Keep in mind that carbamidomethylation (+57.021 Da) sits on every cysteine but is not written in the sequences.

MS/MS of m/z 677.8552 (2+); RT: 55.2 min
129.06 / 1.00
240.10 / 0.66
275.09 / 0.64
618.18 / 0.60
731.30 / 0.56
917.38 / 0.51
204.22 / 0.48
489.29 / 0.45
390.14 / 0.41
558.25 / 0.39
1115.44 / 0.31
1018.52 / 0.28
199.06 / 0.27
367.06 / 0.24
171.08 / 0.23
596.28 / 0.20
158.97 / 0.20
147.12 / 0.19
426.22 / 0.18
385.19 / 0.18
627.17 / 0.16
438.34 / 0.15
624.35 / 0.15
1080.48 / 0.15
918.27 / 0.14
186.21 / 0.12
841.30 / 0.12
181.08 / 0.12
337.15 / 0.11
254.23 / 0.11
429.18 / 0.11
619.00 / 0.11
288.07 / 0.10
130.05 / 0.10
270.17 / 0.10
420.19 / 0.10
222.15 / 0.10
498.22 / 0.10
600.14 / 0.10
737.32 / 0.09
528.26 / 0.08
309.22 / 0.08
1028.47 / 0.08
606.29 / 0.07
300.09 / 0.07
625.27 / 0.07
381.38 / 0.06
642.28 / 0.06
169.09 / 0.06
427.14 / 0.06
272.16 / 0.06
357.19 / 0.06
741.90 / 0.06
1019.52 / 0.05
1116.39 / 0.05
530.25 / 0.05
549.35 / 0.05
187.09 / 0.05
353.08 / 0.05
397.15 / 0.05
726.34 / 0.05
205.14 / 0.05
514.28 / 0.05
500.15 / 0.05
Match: [-18.0106]-EKPTWLEVDAGK
Chance of being right: 0.70
Lower-ranked matches: something unlisted (0.30)
Neutral mass: 1353.696 Da
Ions assigned:
129.06 / 1.00 [y1-18]
240.10 / 0.66 [b2]
275.09 / 0.64 [y3]
618.18 / 0.60 [y6]
731.30 / 0.56 [y7]
917.38 / 0.51 [y8]
204.22 / 0.48 [y2]
489.29 / 0.45 [y5]
390.14 / 0.41 [y4]
558.25 / 0.39 [y10^2]
1115.44 / 0.31 [y10]
1018.52 / 0.28 [y9]
199.06 / 0.27 [unassigned]
367.06 / 0.24 [unassigned]
171.08 / 0.23 [unassigned]
596.28 / 0.20 [a5]
158.97 / 0.20 [Imm-W]
147.12 / 0.19 [y1]
426.22 / 0.18 [unassigned]
385.19 / 0.18 [unassigned]
627.17 / 0.16 [unassigned]
438.34 / 0.15 [b4]
624.35 / 0.15 [b5]
1080.48 / 0.15 [b9]
918.27 / 0.14 [y8+i]
186.21 / 0.12 [y2-18]
841.30 / 0.12 [unassigned]
181.08 / 0.12 [unassigned]
337.15 / 0.11 [b3]
254.23 / 0.11 [unassigned]
429.18 / 0.11 [unassigned]
619.00 / 0.11 [y6+i]
288.07 / 0.10 [unassigned]
130.05 / 0.10 [unassigned]
270.17 / 0.10 [unassigned]
420.19 / 0.10 [b4-18]
222.15 / 0.10 [b2-18]
498.22 / 0.10 [unassigned]
600.14 / 0.10 [unassigned]
737.32 / 0.09 [b6]
528.26 / 0.08 [unassigned]
309.22 / 0.08 [a3]
1028.47 / 0.08 [unassigned]
606.29 / 0.07 [b5-18]
300.09 / 0.07 [unassigned]
625.27 / 0.07 [b5+i]
381.38 / 0.06 [unassigned]
642.28 / 0.06 [unassigned]
169.09 / 0.06 [unassigned]
427.14 / 0.06 [unassigned]
272.16 / 0.06 [unassigned]
357.19 / 0.06 [y7-18^2]
741.90 / 0.06 [unassigned]
1019.52 / 0.05 [y9+i]
1116.39 / 0.05 [y10+i]
530.25 / 0.05 [unassigned]
549.35 / 0.05 [y10-18^2]
187.09 / 0.05 [unassigned]
353.08 / 0.05 [unassigned]
397.15 / 0.05 [unassigned]
726.34 / 0.05 [unassigned]
205.14 / 0.05 [unassigned]
514.28 / 0.05 [unassigned]
500.15 / 0.05 [unassigned]

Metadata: Sampled organism(s): Salmonella phage SPN3US. The sample: material: cells; medium: M9CA medium with glucose. Proteins were subjected to digestion with trypsin. Mass spectrometer used: Orbitrap Fusion Lumos. Fragment m/z values are accurate only to about 0.5.